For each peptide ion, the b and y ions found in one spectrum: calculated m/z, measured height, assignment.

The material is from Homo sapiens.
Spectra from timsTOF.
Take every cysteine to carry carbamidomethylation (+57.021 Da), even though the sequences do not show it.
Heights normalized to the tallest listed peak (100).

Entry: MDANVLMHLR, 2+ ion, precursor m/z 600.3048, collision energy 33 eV
247.075 19 b2
288.203 28 y2
318.112 29 b3
425.262 100 y3
432.155 32 b4
531.223 62 b5
556.302 48 y4
644.307 12 b6
669.386 68 y5
768.455 84 y6
775.348 8 b7
882.498 36 y7
953.535 28 y8
1068.562 18 y9

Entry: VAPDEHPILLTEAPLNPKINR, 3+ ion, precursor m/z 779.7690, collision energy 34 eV
476.290 73 y8(2+)
486.761 37 b9(2+)
543.303 40 b10(2+)
576.330 52 y10(2+)
593.827 33 b11(2+)
627.394 11 y5
658.348 45 b12(2+)
693.867 32 b13(2+)
742.393 44 b14(2+)
798.935 32 b15(2+)
854.521 47 y7
855.957 45 b16(2+)
859.431 17 b8
904.483 33 b17(2+)
951.573 25 y8
972.515 23 b9
1085.599 100 b10
1151.653 13 y10
1315.689 42 b12
1386.726 13 b13

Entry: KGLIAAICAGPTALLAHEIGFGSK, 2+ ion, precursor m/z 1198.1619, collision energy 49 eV
495.256 100 y5
608.340 63 y6
667.450 72 b7
827.481 33 b8
898.518 23 b9